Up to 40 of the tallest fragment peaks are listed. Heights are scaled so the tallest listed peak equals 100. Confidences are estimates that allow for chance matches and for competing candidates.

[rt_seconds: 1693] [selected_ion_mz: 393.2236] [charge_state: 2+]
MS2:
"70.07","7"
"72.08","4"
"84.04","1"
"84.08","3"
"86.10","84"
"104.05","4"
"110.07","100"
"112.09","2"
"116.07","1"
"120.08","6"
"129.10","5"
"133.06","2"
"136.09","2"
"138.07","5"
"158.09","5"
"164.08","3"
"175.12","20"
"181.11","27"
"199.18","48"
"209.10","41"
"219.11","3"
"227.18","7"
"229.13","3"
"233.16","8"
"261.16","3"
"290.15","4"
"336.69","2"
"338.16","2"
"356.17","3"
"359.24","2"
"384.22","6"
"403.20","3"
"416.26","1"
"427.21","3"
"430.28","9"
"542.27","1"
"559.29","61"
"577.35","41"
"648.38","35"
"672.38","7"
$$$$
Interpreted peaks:
imm L/I: 86.10
imm H: 110.07
imm R-NH3: 112.09
imm F: 120.08
y1-NH3: 158.09
y1: 175.12
a2: 181.11
b2: 209.10
AF internal: 219.11
y2-NH3: 229.13
AFA internal: 290.15
b3-H2O: 338.16
b3: 356.17
y3: 359.24
parent-H2O^2: 384.22
b4: 427.21
y4: 430.28
y5: 577.35
y6: 648.38
Peptide call: HAFALAR
Confidence: 0.99
Also possible: none
Modified residues: none; Elemental formula: C36H56N12O8; Precursor error: -2.2 ppm; Bond coverage: 5 of 6

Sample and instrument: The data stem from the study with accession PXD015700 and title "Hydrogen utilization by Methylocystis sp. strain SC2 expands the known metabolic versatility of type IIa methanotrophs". The biological material was derived from Methylocystis hydrogenophila. Sample details: strain: SC2; material: cells. Protein cleavage by trypsin. Instrument used: Q Exactive.